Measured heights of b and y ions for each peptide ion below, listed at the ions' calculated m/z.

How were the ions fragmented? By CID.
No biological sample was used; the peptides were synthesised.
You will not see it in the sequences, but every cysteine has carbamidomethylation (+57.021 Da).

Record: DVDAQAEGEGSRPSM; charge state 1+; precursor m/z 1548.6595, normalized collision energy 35
634.298 <10> y6
820.362 <19> y8
949.404 <1> y9
1020.441 <2> y10
1148.500 <1> y11
1215.524 <9> b12
1219.537 <100> y12
1334.564 <3> y13
1399.608 <2> b14
1433.633 <36> y14

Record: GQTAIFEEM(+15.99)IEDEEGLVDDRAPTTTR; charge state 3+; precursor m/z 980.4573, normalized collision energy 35
358.172 <2> b4
401.730 <2> y7(2+)
459.244 <2> y8(2+)
471.256 <4> b5
516.757 <4> y9(2+)
566.291 <3> y10(2+)
575.315 <1> y5
618.325 <2> b6
651.344 <6> y12(2+)
715.865 <2> y13(2+)
747.367 <2> b7
780.387 <4> y14(2+)
802.453 <2> y7
837.900 <6> y15(2+)
876.410 <2> b8
902.421 <12> y16(2+)
917.480 <1> y8
958.963 <10> y17(2+)
1023.445 <1> b9
1032.507 <9> y9
1097.002 <19> y19(2+)
1147.510 <1> b20(2+)
1161.524 <29> y20(2+)
1183.029 <1> b21(2+)
1235.058 <100> y21(2+)
1265.572 <2> b11
1291.600 <32> y22(2+)
1327.119 <23> y23(2+)
1377.642 <15> y24(2+)

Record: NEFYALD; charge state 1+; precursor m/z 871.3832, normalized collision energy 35
391.161 <14> b3
481.229 <7> y4
554.225 <13> b4
625.262 <37> b5
628.298 <8> y5
738.346 <100> b6

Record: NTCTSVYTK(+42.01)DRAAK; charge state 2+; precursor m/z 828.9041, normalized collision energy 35
289.187 <3> y3
376.129 <6> b3
445.288 <41> y4
477.176 <3> b4
497.769 <2> y8(2+)
547.304 <4> y9(2+)
549.250 <3> b9(2+)
560.315 <17> y5
564.208 <3> b5
590.820 <4> y10(2+)
606.764 <3> b10(2+)
641.344 <10> y11(2+)
663.277 <5> b6
684.814 <5> b11(2+)
720.333 <6> b12(2+)
721.359 <52> y12(2+)
730.421 <22> y6
755.851 <14> b13(2+)
771.883 <38> y13(2+)
831.468 <2> y7
927.388 <2> b8
994.532 <100> y8
1093.600 <30> y9
1097.493 <2> b9
1180.632 <43> y10
1212.520 <14> b10
1281.680 <28> y11
1368.621 <8> b11
1439.658 <11> b12
1441.710 <12> y12
1510.695 <21> b13

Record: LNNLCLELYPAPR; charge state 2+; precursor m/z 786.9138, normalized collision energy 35
228.134 <2> b2
272.172 <6> y2
342.177 <4> b3
343.209 <4> y3
423.229 <2> y7(2+)
440.262 <100> y4
455.261 <6> b4
603.325 <76> y5
615.292 <5> b5
673.350 <3> y11(2+)
716.409 <24> y6
728.376 <7> b6
730.372 <10> y12(2+)
845.452 <24> y7
857.419 <8> b7
958.536 <17> y8
970.503 <24> b8
1118.566 <36> y9
1133.566 <47> b9
1230.619 <3> b10
1231.650 <9> y10
1301.656 <9> b11
1345.693 <5> y11

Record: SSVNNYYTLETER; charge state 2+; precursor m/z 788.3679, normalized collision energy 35
304.162 <3> y2
388.183 <3> b4
405.209 <21> y3
502.226 <7> b5
534.252 <40> y4
594.780 <1> y9(2+)
647.336 <29> y5
651.802 <7> y10(2+)
665.289 <16> b6
744.852 <2> y12(2+)
748.384 <56> y6
828.352 <5> b7
911.447 <100> y7
929.400 <4> b8
1042.484 <7> b9
1074.510 <34> y8
1171.527 <10> b10
1188.553 <19> y9
1272.574 <2> b11
1302.596 <22> y10
1401.664 <3> y11

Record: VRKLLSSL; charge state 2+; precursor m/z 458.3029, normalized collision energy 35
132.102 <3> y1
219.134 <38> y2
256.177 <11> b2
306.166 <20> y3
349.240 <24> b6(2+)
384.272 <27> b3
392.756 <72> b7(2+)
408.769 <9> y7(2+)
419.250 <6> y4
497.356 <28> b4
532.334 <4> y5
610.440 <100> b5
660.429 <13> y6
697.472 <37> b6
784.504 <17> b7

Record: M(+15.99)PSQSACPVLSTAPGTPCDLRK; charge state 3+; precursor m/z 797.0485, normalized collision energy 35
245.095 <1> b2
266.166 <2> y4(2+)
303.214 <2> y2
332.127 <1> b3
394.708 <6> y6(2+)
416.298 <10> y3
445.232 <2> y7(2+)
460.186 <4> b4
473.742 <12> y8(2+)
522.269 <40> y9(2+)
531.325 <3> y4
547.218 <4> b5
557.787 <7> y10(2+)
608.311 <7> y11(2+)
618.255 <6> b6
651.827 <12> y12(2+)
691.356 <4> y5
708.369 <11> y13(2+)
757.903 <5> y14(2+)
778.286 <19> b7
788.408 <81> y6
806.430 <27> y15(2+)
875.339 <2> b8
886.445 <38> y16(2+)
889.456 <5> y7
921.964 <21> y17(2+)
946.477 <7> y8
965.480 <55> y18(2+)
974.407 <23> b9
1029.509 <30> y19(2+)
1043.530 <100> y9
1073.025 <52> y20(2+)
1087.491 <5> b10
1114.567 <10> y10
1122.016 <13> b21(2+)
1174.523 <2> b11
1215.615 <4> y11
1275.571 <3> b12
1302.647 <5> y12
1346.608 <6> b13
1415.731 <1> y13

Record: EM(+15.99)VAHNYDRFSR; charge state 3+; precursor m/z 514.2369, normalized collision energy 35
283.164 <27> y4(2+)
422.209 <18> y6(2+)
479.230 <36> y7(2+)
547.760 <73> y8(2+)
583.279 <73> y9(2+)
632.813 <100> y10(2+)

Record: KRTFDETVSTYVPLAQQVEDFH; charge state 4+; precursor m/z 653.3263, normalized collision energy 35
303.145 <5> y2
323.645 <1> y5(2+)
387.674 <2> y6(2+)
418.172 <10> y3
443.554 <2> b11(3+)
451.704 <6> y7(2+)
476.577 <4> b12(3+)
487.222 <6> y8(2+)
489.256 <3> b8(2+)
508.928 <21> b13(3+)
533.319 <2> b4
543.764 <2> y9(2+)
546.623 <4> b14(3+)
547.215 <36> y4
570.302 <47> b15(3+)
583.296 <9> b10(2+)
592.291 <21> y10(2+)
612.988 <5> b16(3+)
641.825 <7> y11(2+)
646.283 <18> y5
664.828 <16> b11(2+)
688.697 <35> b18(3+)
714.362 <100> b12(2+)
723.357 <2> y12(2+)
731.711 <21> b19(3+)
762.888 <5> b13(2+)
770.053 <6> b20(3+)
774.342 <17> y6
777.389 <2> b6
817.396 <2> y14(2+)
819.076 <2> b21(3+)
819.430 <64> b14(2+)
828.068 <2> y21(3+)
854.949 <45> b15(2+)
866.931 <1> y15(2+)
878.437 <3> b7
902.400 <9> y7
918.978 <16> b16(2+)
973.437 <5> y8
983.007 <24> b17(2+)
1183.574 <4> y10

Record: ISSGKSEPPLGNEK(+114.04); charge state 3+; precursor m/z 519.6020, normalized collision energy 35
201.123 <9> b2
261.156 <6> y1
345.177 <2> b4
386.203 <5> y6(2+)
390.198 <3> y2
393.703 <9> b8(2+)
434.730 <44> y7(2+)
442.230 <10> b9(2+)
473.272 <1> b5
499.251 <18> y8(2+)
504.241 <4> y3
561.263 <18> y4
584.304 <3> b12(2+)
606.815 <1> y10(2+)
635.325 <6> y11(2+)
648.825 <6> b13(2+)
674.347 <8> y5
678.841 <100> y12(2+)
689.346 <19> b7
722.357 <46> y13(2+)
771.400 <10> y6
786.399 <3> b8
868.452 <6> y7

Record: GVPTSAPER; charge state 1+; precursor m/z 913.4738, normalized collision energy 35
355.198 <4> b4
401.214 <58> y3
442.230 <3> b5
472.251 <41> y4
513.267 <24> b6
559.283 <37> y5
660.331 <10> y6
739.362 <24> b8
757.384 <100> y7
856.452 <6> y8

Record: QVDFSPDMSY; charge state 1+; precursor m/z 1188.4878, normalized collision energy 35
400.154 <2> y3
490.230 <2> b4
577.262 <11> b5
612.233 <100> y5
699.265 <30> y6
789.341 <7> b7
846.334 <7> y7
920.382 <27> b8
961.361 <16> y8
1007.414 <28> b9